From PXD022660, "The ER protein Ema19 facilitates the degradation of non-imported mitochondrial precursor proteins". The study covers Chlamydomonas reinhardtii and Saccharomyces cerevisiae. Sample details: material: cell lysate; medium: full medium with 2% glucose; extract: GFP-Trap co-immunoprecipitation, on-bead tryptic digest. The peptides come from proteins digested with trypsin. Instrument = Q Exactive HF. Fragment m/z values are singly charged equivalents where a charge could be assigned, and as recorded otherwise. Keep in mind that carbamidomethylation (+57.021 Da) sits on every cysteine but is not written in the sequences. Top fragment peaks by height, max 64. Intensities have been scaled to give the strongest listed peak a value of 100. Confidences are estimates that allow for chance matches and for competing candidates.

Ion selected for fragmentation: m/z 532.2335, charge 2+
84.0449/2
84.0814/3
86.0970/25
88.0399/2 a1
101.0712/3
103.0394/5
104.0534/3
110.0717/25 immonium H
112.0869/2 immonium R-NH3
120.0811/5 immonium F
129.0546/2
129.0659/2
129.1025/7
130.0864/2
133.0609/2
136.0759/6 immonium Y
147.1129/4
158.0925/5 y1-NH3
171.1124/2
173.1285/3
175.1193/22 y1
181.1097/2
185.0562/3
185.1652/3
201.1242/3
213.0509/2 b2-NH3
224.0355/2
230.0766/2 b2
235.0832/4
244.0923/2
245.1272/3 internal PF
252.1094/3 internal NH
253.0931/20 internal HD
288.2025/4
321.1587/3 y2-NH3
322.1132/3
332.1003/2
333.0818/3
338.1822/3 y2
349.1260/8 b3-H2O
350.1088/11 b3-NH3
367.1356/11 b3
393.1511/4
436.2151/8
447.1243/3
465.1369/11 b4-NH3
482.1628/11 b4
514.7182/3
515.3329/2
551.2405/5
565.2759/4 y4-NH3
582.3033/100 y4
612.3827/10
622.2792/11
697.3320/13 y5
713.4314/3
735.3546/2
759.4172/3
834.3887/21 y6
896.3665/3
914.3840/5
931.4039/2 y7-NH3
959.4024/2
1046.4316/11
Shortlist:
  DNHDPFYR (99%)
PTMs: none
Chemical formula: C47H62N14O15
Monoisotopic mass: 1062.4519 Da
Precursor mass error: +0.5 ppm
Bonds covered: 5 of 7
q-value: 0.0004
Protein match: Eukaryotic translation initiation factor 5 (TIF5, P38431)
Neutral mass: 1062.452 Da
Order not fixed by the main ion series: D1-N2, P5-F6